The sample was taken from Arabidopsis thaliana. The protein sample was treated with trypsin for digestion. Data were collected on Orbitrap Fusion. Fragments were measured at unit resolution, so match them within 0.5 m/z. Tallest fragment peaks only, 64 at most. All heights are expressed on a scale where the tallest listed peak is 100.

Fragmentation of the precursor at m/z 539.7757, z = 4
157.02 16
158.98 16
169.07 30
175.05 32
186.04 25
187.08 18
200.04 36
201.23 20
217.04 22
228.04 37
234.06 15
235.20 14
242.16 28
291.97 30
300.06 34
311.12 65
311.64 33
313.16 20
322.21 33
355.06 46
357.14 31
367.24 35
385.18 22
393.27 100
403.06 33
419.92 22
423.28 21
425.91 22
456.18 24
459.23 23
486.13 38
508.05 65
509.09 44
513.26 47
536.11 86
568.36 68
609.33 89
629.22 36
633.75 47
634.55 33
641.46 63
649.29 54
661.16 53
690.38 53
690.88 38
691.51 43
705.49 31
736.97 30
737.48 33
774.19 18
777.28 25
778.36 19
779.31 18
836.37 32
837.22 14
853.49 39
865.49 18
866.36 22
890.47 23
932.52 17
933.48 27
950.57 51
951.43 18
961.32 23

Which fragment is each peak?
175.05 [y1 +R] | 322.21 [y2 +F] | 393.27 [y3 +A] | 508.05 [y4 +D] | 609.33 [y5 +T] | 836.37 [y7 +LN] | 950.57 [y8 +N] | 568.36 [y9^2 +K[Carbamidomethyl]] | 633.75 [y10^2 +M] | 423.28 [y10^3] | 690.38 [y11^2 +L] | 291.97 [b2 +YK] | 536.11 [b4 +ED] | 649.29 [b5 +I] | 777.28 [b6 +Q] | 890.47 [b7 +L] | 661.16 [b10^2 +MK[Carbamidomethyl]N] | 157.02 [y1-18] | 837.22 [y7+i] | 951.43 [y8+i]

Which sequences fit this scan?
YKEDIQLMK[Carbamidomethyl]NLNTDAFR
Assignment confidence: 0.85
Other contenders: YKEDIQLM[Carbamidomethyl]KNLNTDAFR, probability 0.05

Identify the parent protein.
Beta-glucosidase 21 (BGLU21, Q9C525), residues 96 to 112; it is shared, with other genes numbering 6.

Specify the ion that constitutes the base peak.
You are looking at y3 at m/z 393.27, which corresponds to the last 3 residues (AFR), charge 1+.